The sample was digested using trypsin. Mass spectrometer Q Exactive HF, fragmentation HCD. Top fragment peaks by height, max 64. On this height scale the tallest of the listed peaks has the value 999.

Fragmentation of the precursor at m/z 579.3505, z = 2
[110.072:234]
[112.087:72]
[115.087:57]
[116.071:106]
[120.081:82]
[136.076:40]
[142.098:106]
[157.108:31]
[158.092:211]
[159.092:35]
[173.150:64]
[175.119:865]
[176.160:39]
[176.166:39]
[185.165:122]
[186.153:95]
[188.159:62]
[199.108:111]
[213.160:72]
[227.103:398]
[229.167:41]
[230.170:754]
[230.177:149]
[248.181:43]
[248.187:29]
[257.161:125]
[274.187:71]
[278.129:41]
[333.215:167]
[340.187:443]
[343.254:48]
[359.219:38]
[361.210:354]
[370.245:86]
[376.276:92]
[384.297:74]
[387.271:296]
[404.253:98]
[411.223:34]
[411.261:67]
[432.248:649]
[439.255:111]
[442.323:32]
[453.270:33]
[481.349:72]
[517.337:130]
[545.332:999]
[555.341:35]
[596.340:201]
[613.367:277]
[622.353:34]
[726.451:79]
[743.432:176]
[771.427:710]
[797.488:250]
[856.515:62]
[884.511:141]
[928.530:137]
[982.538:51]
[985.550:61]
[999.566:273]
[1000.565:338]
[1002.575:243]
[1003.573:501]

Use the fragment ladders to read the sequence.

The precursor at m/z 579.3505, charge 2+, has a neutral mass of 1156.686 Da.

y-ion ladder, read starting at the C-terminus, from H2O plus a proton (19.018):
y1 175.119: +156.101 = R
y2 274.187: +99.068 = V
y3 387.271: +113.084 = L/I
y5 613.367: +226.096 = tentatively E + P, order unknown
y6 726.451: +113.084 = L/I
y7 797.488: +71.037 = A
What is left from the last y ion to MH+: 360.21 = M with the terminal +229.16

b ladder, starting at 1.007 for a proton, read from the N-terminus:
b1 361.210: +360.203 = M with the terminal +229.16
b2 432.248: +71.038 = A
b3 545.332: +113.084 = L/I
b5 771.427: +226.095 = tentatively E + P, order unknown
b6 884.511: +113.084 = L/I
Gap between the last b ion and the whole peptide (MH+, less water): 255.17 = tentatively R + V, order unknown

That gives [TMT6plex]-MAL[226.095]LVR; these steps do not settle the rest. Mass does not tell L from I, so L stands for either.

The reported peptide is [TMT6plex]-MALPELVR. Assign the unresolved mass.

226.095 Da is PE, whose residues add up to 226.095.
Whole peptide: calculated 1156.684 Da, measured 1156.686.

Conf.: high
Fragment annotation: 112.09 is imm(R-NH3), 157.11 is y1-H2O, 158.09 is y1-NH3, 175.12 is y1, 185.17 is int LV-CO, 199.11 is int PE-CO, 213.16 is int LV, 227.10 is int PE, 230.17 is intact tag, 257.16 is y2-NH3, 274.19 is y2, 333.22 is a1, 340.19 is int LPE, 361.21 is b1, 370.25 is y3-NH3, 387.27 is y3, 404.25 is a2, 411.22 is int ALPE, 432.25 is b2, 439.26 is int PELV, 453.27 is int LPEL, 517.34 is a3, 545.33 is b3, 596.34 is y5-NH3, 613.37 is y5, 726.45 is y6, 743.43 is a5, 771.43 is b5, 797.49 is y7, 856.52 is a6, 884.51 is b6